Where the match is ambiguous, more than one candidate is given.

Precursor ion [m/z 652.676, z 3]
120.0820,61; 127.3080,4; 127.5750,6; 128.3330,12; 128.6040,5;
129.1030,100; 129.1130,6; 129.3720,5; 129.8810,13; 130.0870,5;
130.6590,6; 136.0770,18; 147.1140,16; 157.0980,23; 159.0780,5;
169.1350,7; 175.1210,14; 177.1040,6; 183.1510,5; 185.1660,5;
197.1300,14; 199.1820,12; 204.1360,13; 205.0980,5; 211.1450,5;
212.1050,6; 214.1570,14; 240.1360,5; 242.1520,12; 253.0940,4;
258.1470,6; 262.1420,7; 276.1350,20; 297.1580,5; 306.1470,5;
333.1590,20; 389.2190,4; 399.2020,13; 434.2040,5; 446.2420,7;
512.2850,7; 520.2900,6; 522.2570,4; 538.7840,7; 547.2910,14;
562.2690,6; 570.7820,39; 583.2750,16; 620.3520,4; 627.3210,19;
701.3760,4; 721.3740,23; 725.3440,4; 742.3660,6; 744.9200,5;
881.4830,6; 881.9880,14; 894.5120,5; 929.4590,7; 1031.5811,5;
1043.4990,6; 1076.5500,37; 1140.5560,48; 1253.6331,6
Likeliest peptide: GVTGFQILPNGNM[+15.9949]VLHDK
Chance of being right: 99%
PTMs: oxidation on M13 | Elemental formula: C86H138N24O26S | Monoisotopic mass: 1954.9935 Da | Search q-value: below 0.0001 | Order taken from the database: G1-V2, G4-I7, G11-V14
Peak assignments:
120.0820 → imm. F
129.1030 → a2
130.0870 → y1-NH3
147.1140 → y1
157.0980 → b2
159.0780 → internal TG
177.1040 → internal GF-CO
183.1510 → internal LP-CO
205.0980 → internal GF
211.1450 → internal LP
212.1050 → internal PN
214.1570 → internal QI-CO
240.1360 → b3-H2O
242.1520 → internal QI
253.0940 → internal HD
258.1470 → b3
262.1420 → y2
276.1350 → internal FQ
297.1580 → b4-H2O
306.1470 → internal TGF
333.1590 → internal GFQ
389.2190 → internal FQI
399.2020 → y3
434.2040 → internal TGFQ
446.2420 → internal GFQI
512.2850 → y4
522.2570 → y9^2+
538.7840 → y10-CH4SO^2+
562.2690 → y10-NH3^2+
570.7820 → y10^2+
627.3210 → y11^2+
929.4590 → y8
1043.4990 → y9
1076.5500 → y10-CH4SO
1140.5560 → y10
1253.6331 → y11

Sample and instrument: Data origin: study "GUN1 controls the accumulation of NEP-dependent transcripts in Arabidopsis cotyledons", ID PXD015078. The biological material was derived from Arabidopsis thaliana. Conditions of this sample: strain: Col-0; genotype: wild type; material: seedlings (cotyledons); treatment: lincomycin; time: 6 days after sowing; extract: soluble protein fraction. Protein cleavage by trypsin. Spectrometer: Q Exactive.